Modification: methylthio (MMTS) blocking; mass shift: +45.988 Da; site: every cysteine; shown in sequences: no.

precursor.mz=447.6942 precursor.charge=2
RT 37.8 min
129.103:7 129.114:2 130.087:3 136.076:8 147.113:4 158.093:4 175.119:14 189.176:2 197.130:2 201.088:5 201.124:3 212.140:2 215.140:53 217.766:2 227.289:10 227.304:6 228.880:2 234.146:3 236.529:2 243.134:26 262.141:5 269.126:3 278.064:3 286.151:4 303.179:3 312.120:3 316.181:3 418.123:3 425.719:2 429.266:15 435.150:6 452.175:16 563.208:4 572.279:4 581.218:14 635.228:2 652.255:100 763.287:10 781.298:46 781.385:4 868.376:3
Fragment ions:
  175.119 y1 +R
  303.179 y2 +Q
  452.175 y3 +C
  581.218 y4 +E
  652.255 y5 +A
  781.298 y6 +E
  243.134 b2 +LE
  158.093 y1-17
  286.151 y2-17
  435.150 y3-17
  563.208 y4-18
  635.228 y5-17
  763.287 y6-18
  215.140 a2
  201.088 EA internal
  278.064 CQ internal
  129.114 imm. R
Sequences that fit:
1) LEAECQR (0.99)
Calculated monoisotopic mass: 893.3735 Da | Measured neutral mass: 893.374 Da | Residues the ladder does not order: none

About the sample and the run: Material from Arabidopsis thaliana was analysed. Seedlings in ½ MS or nitrogen-free ½ MS overnight, 50 µM biotin 1 h; streptavidin pull-down, on-bead trypsin digestion; nanoLC C18 120 min gradient, Orbitrap Exploris 480 DDA with FAIMS (CV −45/−60/−75 V). Sample conditions: strain: Col-0; material: seedlings, 7-day-old; extract: streptavidin pull-down of biotinylated proteins, on-bead trypsin digest. Cleavage enzyme: trypsin. How were the spectra acquired? On Orbitrap Exploris 480, using HCD.